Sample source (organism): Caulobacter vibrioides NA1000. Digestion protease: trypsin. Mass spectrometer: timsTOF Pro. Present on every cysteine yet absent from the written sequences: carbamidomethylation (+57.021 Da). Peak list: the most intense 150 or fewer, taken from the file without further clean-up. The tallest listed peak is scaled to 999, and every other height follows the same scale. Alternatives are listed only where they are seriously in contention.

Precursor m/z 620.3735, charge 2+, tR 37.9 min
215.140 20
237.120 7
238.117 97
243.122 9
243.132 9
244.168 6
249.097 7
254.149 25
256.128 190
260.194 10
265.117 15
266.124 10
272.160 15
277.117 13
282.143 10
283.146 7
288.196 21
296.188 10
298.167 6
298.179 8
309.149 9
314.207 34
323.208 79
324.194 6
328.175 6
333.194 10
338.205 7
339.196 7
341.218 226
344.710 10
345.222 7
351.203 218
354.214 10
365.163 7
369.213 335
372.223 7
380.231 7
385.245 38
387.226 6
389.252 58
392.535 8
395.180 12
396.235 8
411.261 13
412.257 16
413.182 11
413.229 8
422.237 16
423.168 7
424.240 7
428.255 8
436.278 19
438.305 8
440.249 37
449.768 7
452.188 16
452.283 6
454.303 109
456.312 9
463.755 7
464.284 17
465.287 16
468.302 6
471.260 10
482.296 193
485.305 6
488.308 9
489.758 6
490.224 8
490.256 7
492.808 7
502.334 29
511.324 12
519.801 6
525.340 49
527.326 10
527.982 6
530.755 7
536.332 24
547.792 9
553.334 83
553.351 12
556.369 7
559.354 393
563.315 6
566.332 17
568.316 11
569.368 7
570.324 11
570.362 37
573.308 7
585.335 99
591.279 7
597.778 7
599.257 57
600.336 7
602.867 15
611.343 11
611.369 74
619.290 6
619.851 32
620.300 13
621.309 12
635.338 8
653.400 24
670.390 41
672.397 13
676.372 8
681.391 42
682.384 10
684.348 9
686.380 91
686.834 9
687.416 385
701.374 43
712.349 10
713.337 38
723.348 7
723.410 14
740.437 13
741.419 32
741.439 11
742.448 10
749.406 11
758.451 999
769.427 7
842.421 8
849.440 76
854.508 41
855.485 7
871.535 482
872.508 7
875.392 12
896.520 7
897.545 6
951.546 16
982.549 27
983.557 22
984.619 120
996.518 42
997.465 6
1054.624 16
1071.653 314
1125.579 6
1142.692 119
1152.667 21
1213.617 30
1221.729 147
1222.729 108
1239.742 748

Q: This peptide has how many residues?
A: Residues: 12.

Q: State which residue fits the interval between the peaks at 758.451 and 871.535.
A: Gap 113.084: leucine or isoleucine (L/I), residue mass 113.084.

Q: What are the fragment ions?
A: 389.25 (y3); 502.33 (y4); 559.35 (y5); 687.42 (y6); 758.45 (y7); 871.54 (y8); 436.28 (y8 2+); 984.62 (y9); 492.81 (y9 2+); 1071.65 (y10); 536.33 (y10 2+); 1142.69 (y11); 256.13 (b3); 369.21 (b4); 482.30 (b5); 553.33 (b6); 681.39 (b7); 372.22 (y3-NH3); 485.31 (y4-NH3); 670.39 (y6-NH3); 740.44 (y7-H2O); 741.42 (y7-NH3); 854.51 (y8-NH3); 1054.62 (y10-NH3); 527.33 (y10-H2O 2+); 238.12 (b3-H2O); 351.20 (b4-H2O); 464.28 (b5-H2O); 341.22 (a4); 454.30 (a5); 525.34 (a6); 653.40 (a7); 611.37 (precursor-H2O 2+); 1239.74 (precursor); 215.14 (int LT); 254.15 (int ASL-H2O); 272.16 (int ASL); 314.21 (int SLI); 385.25 (int ASLI); 741.44 (y7-H2O isotope); 742.45 (y7-H2O 2nd isotope)

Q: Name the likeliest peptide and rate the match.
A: PASLIAQGLTIR
How sure: almost certain

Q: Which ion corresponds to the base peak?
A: The m/z 758.451 peak is y7, meaning the last 7 residues (AQGLTIR), charge 1+.

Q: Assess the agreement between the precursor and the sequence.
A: The computed m/z is 620.3746; the error is therefore -1.8 ppm.